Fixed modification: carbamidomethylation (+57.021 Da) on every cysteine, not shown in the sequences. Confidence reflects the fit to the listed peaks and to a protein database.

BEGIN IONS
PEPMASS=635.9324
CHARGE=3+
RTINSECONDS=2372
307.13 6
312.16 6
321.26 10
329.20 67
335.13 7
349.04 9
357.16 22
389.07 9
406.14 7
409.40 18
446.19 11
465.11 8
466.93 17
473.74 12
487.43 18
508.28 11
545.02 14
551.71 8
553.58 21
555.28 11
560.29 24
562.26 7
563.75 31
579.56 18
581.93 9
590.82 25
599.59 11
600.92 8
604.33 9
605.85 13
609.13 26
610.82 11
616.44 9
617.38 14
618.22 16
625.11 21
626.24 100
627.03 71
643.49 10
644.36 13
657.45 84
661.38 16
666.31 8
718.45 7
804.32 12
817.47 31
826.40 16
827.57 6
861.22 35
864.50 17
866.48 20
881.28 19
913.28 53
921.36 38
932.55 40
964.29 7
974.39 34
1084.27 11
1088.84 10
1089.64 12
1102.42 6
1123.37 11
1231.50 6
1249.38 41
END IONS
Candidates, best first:
1. VCGGGNVCGIDCPPQCR (0.99)
Precursor error: +0.2 ppm; Matched intensity: 47%; Cleavages seen: 9 of 16; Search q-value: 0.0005; From protein: Spider silk-constituting element SpiCE-NMa2A5 (SpiCE-NMa2A5, A0A8X6USZ9); Location: 77-93; Taxon: Nephila pilipes; Precursor neutral mass: 1904.775 Da; Cleavage: one end was not made by the enzyme; Residues the ladder does not order: V1-V7, P14-Q15
Ions assigned: 626.24 [b7-H2O], 657.45 [y5], 329.20 [y5++], 1249.38 [b12], 932.55 [y7], 861.22 [b9], 974.39 [b10], 817.47 [y6], 560.29 [y4], 866.48 [b16++], 409.40 [y6++], 466.93 [y7++], 644.36 [b7], 804.32 [b8], 1089.64 [b11], 446.19 [y3-NH3], 616.44 [b12-H2O++ or a7], 551.71 [y9++], 335.13 [y2], 1231.50 [b12-H2O], 1102.42 [y9]

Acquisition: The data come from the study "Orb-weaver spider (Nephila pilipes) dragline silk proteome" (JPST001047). Species of origin: Nephila pilipes. Recorded for this sample: material: dragline silk. Peptides were generated by digestion with trypsin. The mass spectrometer used for acquisition was LTQ Orbitrap. The fragment scans are low resolution (about ±0.5 m/z).